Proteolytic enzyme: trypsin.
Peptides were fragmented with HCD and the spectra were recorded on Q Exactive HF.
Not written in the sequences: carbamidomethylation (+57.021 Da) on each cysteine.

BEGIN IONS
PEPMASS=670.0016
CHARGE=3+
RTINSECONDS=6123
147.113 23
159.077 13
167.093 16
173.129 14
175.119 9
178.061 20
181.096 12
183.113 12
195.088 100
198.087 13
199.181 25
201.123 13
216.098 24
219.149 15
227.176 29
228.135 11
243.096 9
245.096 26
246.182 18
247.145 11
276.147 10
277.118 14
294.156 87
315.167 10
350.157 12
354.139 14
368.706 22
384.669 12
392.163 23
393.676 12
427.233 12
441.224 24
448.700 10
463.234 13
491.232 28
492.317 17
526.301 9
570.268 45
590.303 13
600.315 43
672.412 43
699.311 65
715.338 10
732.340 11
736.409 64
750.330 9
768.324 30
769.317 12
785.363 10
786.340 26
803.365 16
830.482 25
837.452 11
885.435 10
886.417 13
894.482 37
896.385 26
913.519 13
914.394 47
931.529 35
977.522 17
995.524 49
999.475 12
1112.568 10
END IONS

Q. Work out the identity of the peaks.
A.
* 147.113 = y1 +K
* 246.182 = y2 +V
* 173.129 = y3 2+ +V
* 492.317 = y4 +F
* 736.409 = y6 +PM(+15.99)
* 368.706 = y6 2+
* 837.452 = y7 +T
* 894.482 = y8 +G
* 995.524 = y9 +T
* 195.088 = b2 +GH
* 294.156 = b3 +V
* 441.224 = b4 +F
* 570.268 = b5 +E
* 699.311 = b6 +E
* 350.157 = b6 2+
* 786.340 = b7 +S
* 393.676 = b7 2+
* 914.394 = b8 +Q
* 672.412 = y6-CH4SO
* 830.482 = y8-CH4SO
* 931.529 = y9-CH4SO
* 977.522 = y9-H2O
* 276.147 = b3-H2O
* 768.324 = b7-H2O
* 384.669 = b7-H2O 2+
* 896.385 = b8-H2O
* 448.700 = b8-H2O 2+
* 750.330 = b14-NH3 2+
* 167.093 = a2
* 159.077 = int. TG
* 183.113 = int. VT-H2O
* 198.087 = int. SQ-H2O
* 201.123 = int. VT
* 216.098 = int. SQ
* 219.149 = int. VF-CO
* 228.135 = int. QV
* 245.096 = int. PM(+15.99)
* 247.145 = int. VF
* 277.118 = int. FE
* 315.167 = int. SQV
* 392.163 = int. PM(+15.99)F
* 491.232 = int. PM(+15.99)FV
* 590.303 = int. PM(+15.99)FVV

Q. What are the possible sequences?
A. {"GHVFEESQVTGTPM(+15.99)FVVK": "firm"}

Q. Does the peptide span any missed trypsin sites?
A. It has none.

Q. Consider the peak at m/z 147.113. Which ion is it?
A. m/z 147.113 is assigned as y1, that is, the last residue (K), charge 1+.

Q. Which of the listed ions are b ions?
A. b2, b3, b4, b5, b6, b7 and b8.